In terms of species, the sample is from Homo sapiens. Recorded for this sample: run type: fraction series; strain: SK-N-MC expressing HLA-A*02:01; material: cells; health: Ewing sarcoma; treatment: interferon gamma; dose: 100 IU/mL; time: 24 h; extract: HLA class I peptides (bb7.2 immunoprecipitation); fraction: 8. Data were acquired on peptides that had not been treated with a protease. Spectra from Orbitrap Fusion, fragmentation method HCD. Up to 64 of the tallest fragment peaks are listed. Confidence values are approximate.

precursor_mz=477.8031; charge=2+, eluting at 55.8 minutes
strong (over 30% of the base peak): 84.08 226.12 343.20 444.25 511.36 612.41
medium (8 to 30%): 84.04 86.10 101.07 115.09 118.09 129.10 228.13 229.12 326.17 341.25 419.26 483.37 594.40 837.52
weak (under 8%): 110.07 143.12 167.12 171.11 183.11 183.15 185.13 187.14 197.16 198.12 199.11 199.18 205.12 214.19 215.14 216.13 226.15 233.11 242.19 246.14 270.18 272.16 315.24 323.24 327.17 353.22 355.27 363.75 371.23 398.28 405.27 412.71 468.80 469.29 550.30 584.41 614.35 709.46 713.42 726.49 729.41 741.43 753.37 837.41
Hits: {"KLVGITPQV": 0.99}
Molecular formula: C44H79N11O12
Monoisotopic mass: 953.5910 Da
Precursor mass error: +0.7 ppm
Share of listed intensity explained: 84%
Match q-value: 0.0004
Observed mass: 953.592 Da
Residues the ladder does not order: K1-L2
Peak labels: 118.09 [y1]; 246.14 [y2]; 343.20 [y3]; 444.25 [y4]; 614.35 [y6]; 713.42 [y7]; 242.19 [b2]; 341.25 [b3]; 398.28 [b4]; 511.36 [b5]; 612.41 [b6]; 709.46 [b7]; 837.52 [b8]; 419.26 [b8^2+]; 228.13 [y2-H2O]; 229.12 [y2-NH3]; 326.17 [y3-NH3]; 323.24 [b3-H2O]; 594.40 [b6-H2O]; 214.19 [a2]; 483.37 [a5]; 584.41 [a6]; 468.80 [precursor-H2O^2+]; 469.29 [precursor-NH3^2+]; 143.12 [GI-CO internal]; 171.11 [GI internal]; 187.14 [IT-CO internal]; 198.12 [PQ-CO internal]; 199.11 [TP internal]; 215.14 [IT internal]; 226.12 [PQ internal]; 270.18 [LVG internal]; 272.16 [GIT internal]; 327.17 [TPQ internal]; 371.23 [VGIT internal]; 84.04 [Q-NH3 immonium]; 84.08 [K-NH3 immonium]; 86.10 [L/I immonium]; 101.07 [Q immonium]